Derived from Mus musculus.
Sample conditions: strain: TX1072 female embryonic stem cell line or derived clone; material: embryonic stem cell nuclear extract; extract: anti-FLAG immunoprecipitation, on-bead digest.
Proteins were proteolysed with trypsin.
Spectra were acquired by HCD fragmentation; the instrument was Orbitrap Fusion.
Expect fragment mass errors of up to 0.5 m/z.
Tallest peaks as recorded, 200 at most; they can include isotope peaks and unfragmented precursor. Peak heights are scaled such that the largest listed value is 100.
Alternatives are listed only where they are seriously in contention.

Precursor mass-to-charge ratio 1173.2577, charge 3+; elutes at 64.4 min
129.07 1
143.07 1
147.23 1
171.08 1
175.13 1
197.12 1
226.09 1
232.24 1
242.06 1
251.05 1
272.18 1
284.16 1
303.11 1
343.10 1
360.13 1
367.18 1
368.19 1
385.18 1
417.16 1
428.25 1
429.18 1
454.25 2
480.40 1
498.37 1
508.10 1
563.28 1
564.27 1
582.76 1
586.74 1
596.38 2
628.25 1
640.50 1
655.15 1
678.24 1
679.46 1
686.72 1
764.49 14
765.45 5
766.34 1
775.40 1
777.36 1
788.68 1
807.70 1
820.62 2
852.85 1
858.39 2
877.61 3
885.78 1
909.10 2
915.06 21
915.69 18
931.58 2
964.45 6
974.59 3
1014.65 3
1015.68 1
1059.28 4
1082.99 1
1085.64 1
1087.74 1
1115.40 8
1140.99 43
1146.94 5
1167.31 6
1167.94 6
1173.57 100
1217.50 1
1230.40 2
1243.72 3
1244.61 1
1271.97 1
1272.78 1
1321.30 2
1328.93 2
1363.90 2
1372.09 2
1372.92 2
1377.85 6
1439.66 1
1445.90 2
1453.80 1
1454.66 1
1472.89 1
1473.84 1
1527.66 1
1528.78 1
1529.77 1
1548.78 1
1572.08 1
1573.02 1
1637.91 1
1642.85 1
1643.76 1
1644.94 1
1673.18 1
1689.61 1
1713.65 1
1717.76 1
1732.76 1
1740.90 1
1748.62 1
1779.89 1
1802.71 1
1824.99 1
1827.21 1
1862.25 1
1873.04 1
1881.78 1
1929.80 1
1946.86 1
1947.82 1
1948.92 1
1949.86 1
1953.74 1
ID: SSPQLDPLRKS(+79.97)PTMEQAVQTASAHLPAPAPVGR (low) / SS(+79.97)PQLDPLRKSPTMEQAVQTASAHLPAPAPVGR (very low) / S(+79.97)SPQLDPLRKSPTMEQAVQTASAHLPAPAPVGR (very low)
Measured neutral mass: 3516.751 Da
Peak labels (top candidate): y4 at 428.25; b6 at 628.25; y8 at 764.49; y8+i at 765.45; y9 at 877.61; y27^3 at 964.45; y10 at 1014.65; y10+i at 1015.68; y11 at 1085.64; b19^2 at 1087.74; prec-H3PO4^3 at 1140.99; prec-H2O^3 at 1167.31; y13 at 1243.72; y13+i at 1244.61; b24^2 at 1321.30; b25-H3PO4^2 at 1328.93; b25^2 at 1377.85; y27^2 at 1445.90